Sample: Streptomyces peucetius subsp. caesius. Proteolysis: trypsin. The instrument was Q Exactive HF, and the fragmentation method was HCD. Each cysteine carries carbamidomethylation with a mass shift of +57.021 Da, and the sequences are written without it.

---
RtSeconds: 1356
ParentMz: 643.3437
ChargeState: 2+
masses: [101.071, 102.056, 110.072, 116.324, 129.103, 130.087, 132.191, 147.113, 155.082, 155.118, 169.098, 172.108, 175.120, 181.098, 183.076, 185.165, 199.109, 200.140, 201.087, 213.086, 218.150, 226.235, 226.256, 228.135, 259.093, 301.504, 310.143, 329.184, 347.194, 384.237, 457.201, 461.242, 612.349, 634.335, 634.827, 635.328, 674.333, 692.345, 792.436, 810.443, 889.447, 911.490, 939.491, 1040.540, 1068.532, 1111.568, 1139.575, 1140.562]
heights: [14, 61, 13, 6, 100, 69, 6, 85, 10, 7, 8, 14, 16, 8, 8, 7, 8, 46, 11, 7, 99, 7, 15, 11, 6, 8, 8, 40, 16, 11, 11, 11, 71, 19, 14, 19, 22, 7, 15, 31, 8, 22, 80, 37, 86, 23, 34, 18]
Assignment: NIRVEPTEEAK (99%)
Modified residues: none
Elemental formula: C54H92N16O20
Mass error: +4.2 ppm
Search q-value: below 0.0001
Protein's organism: Streptomyces peucetius
Precursor neutral mass: 1284.673 Da
Matched peaks: {"102.06": "imm. E", "129.10": "y1-H2O", "130.09": "y1-NH3", "147.11": "y1", "181.10": "PT-H2O internal", "183.08": "EA-H2O internal", "199.11": "PT internal", "200.14": "a2", "201.09": "EA internal", "218.15": "y2", "228.14": "b2", "259.09": "EE internal", "329.18": "y3-H2O", "347.19": "y3", "384.24": "b3", "461.24": "b8-H2O++", "612.35": "b5", "634.34": "precursor-H2O++", "634.83": "precursor-NH3++", "635.33": "precursor-NH3++ M+1", "674.33": "y6", "792.44": "b7-H2O", "810.44": "b7", "939.49": "b8", "1040.54": "y9-H2O", "1068.53": "b9", "1139.58": "b10"}